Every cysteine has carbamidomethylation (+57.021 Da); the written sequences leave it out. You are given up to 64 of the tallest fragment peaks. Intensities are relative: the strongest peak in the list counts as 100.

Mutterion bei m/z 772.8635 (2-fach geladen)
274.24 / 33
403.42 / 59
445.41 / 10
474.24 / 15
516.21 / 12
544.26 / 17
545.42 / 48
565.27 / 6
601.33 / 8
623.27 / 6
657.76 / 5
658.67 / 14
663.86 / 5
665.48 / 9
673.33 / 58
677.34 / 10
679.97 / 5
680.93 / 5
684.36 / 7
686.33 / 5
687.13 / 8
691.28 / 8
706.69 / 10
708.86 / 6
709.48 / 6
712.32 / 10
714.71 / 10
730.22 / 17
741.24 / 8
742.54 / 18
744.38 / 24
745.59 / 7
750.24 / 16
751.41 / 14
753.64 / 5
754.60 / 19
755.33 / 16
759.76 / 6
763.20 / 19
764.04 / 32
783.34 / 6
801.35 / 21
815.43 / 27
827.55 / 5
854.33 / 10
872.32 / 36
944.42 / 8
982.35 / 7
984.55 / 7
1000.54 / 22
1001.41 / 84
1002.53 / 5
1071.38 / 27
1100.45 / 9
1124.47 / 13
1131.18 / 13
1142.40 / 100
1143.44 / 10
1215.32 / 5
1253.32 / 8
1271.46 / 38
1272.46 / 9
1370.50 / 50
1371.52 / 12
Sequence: DVDDVGEAAQAAEVR
Match probability: 99%
Modifications: none
Molecular formula: C62H101N19O27
Calculated monoisotopic mass: 1543.7114 Da
Error: +0.7 ppm
Explained intensity: 75%
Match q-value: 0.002
Taxon: Serendipita vermifera
Observed mass: 1543.712 Da
Residues whose order the peaks leave open: D1-D4
Peak assignments: b12 (1142.40) | y10 (1001.41) | y3 (403.42) | y6 (673.33) | b14 (1370.50) | y5 (545.42) | b13 (1271.46) | b9 (872.32) | y2 (274.24) | parent-H2O²⁺ (764.04) | b11 (1071.38) | y8 (815.43) | y7 (744.38) | b10 (1000.54) | b8 (801.35) | b7 (730.22) | b5 (544.26) | y4 (474.24) | b12-H2O (1124.47) | a5 (516.21) | b14 iso1 (1371.52) | b9-H2O (854.33) | b7-H2O (712.32) | b12 iso1 (1143.44) | y11 (1100.45) | b13 iso1 (1272.46) | b13-H2O (1253.32) | b6 (601.33) | y9 (944.42) | b10-H2O (982.35) | y10-NH3 (984.55) | b8-H2O (783.34) | y10 iso1 (1002.53)

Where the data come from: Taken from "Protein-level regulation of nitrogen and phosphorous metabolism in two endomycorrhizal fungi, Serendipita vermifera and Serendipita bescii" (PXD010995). Sampled organism(s): Serendipita vermifera MAFF 305830. The study characterises how two endomycorrhizal Serendipitaceae fungi, Serendipita vermifera and Serendipita bescii, respond at the protein level to nitrogen or phosphorus starvation in vitro. Each fungus was grown in control, nitrogen-starved and phosphorus-starved conditions in biological triplicate, and the culture supernatant proteome was profiled, mostly with duplicate injections. The sample: method: 2D LC-MS/MS, LTQ Orbitrap. Proteolysis was carried out with trypsin. The fragment scans are low resolution (about ±0.5 m/z).